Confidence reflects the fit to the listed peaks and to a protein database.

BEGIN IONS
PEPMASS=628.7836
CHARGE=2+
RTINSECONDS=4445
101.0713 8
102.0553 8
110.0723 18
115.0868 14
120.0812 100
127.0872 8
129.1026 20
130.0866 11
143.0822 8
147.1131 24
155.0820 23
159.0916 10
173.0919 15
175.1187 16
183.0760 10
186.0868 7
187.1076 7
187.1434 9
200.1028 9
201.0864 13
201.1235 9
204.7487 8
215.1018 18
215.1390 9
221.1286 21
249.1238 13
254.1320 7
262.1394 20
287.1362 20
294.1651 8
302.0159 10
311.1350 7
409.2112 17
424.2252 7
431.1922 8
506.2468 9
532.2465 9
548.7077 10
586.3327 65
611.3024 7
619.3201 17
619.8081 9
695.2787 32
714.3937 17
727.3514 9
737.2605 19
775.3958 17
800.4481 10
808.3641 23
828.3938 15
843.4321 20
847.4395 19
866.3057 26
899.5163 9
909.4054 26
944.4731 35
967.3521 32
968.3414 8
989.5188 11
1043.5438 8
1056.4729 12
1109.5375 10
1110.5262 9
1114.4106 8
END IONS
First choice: EAFTIM[Dioxidation]DQNR (0.60) / EAFTLM[Dioxidation]DQNR (0.30)
Observed mass: 1255.553 Da
Peak identities under the best match:
ion	m/z
imm F	120.0812
y5	695.2787
y7	909.4054
y6	808.3641
y1	175.1187
a2	173.0919
b2	201.0864
y8	1056.4729
b2-H2O	183.0760
y4	532.2465
a1	102.0553
imm Q	101.0713
b4-H2O	431.1922

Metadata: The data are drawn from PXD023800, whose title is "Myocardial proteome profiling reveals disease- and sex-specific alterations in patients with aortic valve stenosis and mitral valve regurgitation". organism=Homo sapiens. Left ventricular myocardial biopsies from patients with aortic valve stenosis, mitral valve regurgitation and healthy donor hearts were profiled by label-free proteomics to find disease- and sex-specific protein changes. Individual samples were measured on an Orbitrap Fusion, and a pooled reference peptide mix from all groups was measured on a Q Exactive HF-X. Sample details: run type: pooled QC; method: Q Exactive HF-X, label-free data-dependent acquisition, unfractionated. The proteins underwent trypsin digestion. Dissociation method: HCD.